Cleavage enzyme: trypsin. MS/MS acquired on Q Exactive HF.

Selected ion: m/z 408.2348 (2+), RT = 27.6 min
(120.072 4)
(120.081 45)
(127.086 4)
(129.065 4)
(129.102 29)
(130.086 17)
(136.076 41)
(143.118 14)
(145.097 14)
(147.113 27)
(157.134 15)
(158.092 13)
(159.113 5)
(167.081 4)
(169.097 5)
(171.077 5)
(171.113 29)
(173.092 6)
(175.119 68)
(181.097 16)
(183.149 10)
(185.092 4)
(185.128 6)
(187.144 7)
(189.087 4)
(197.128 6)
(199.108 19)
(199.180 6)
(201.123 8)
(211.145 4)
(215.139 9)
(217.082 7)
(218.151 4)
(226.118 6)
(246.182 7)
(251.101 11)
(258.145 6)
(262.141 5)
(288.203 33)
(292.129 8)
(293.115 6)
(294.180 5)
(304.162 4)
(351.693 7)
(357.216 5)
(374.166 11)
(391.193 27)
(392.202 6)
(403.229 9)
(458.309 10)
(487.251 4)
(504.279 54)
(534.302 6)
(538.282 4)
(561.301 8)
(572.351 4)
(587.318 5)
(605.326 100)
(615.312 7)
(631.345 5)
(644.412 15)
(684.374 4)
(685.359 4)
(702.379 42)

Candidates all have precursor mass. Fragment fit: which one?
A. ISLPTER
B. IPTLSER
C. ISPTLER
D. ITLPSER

It's B: IPTLSER. The b and y ions that match come to 5 for A, 8 for B, 5 for C and 6 for D.

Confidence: 99%
Peak labels:
158.092	y1-NH3
171.113	int(PT-CO)
175.119	y1
181.097	int(PT-H2O)
183.149	a2
187.144	int(TL-CO)
189.087	int(SE-CO)
197.128	int(TL-H2O)
199.108	int(PT)
201.123	int(LS)
211.145	b2
215.139	int(TL)
217.082	int(SE)
294.180	b3-H2O
304.162	y2
351.693	y6++
374.166	y3-NH3
391.193	y3
487.251	y4-NH3
504.279	y4
587.318	y5-H2O
605.326	y5
684.374	y6-H2O
702.379	y6